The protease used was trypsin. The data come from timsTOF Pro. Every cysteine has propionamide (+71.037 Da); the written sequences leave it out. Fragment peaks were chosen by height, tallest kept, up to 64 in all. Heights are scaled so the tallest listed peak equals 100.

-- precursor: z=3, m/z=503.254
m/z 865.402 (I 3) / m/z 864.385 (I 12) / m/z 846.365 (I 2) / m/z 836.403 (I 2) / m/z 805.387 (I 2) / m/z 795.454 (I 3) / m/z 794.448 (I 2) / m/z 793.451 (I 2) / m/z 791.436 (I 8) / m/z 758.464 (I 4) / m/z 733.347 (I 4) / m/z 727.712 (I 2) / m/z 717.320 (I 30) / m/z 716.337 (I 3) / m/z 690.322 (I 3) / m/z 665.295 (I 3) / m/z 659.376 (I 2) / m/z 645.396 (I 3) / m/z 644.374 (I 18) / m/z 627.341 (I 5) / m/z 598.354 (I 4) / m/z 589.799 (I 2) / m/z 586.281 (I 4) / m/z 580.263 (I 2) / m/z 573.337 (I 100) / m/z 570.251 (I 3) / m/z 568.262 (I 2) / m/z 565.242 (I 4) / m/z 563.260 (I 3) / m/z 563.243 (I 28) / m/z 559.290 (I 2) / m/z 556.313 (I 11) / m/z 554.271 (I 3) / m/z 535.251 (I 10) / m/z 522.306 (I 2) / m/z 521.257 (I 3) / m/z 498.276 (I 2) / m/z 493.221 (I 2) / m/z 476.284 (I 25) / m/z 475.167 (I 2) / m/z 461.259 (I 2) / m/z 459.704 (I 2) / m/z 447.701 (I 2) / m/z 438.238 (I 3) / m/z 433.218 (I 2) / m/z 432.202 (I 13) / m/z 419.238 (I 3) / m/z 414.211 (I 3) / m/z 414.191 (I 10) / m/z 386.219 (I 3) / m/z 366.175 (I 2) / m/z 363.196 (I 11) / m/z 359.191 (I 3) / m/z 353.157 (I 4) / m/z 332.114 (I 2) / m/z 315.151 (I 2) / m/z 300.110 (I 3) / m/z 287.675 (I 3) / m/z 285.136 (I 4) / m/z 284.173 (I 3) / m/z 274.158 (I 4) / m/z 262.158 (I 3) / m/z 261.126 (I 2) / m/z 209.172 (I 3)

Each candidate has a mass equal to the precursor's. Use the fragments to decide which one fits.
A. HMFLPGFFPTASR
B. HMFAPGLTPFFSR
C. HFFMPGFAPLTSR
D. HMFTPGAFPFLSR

C

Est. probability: 99%
Fragment assignments: 573.34 -> y5 | 717.32 -> b6 | 563.24 -> b4 | 476.28 -> y4 | 644.37 -> y6 | 432.20 -> b3 | 864.39 -> b7 | 363.20 -> y3 | 556.31 -> y5-NH3 | 535.25 -> a4 | 414.19 -> b3-H2O | 791.44 -> y7 | 627.34 -> y6-NH3 | 285.14 -> b2 | 846.37 -> b7-H2O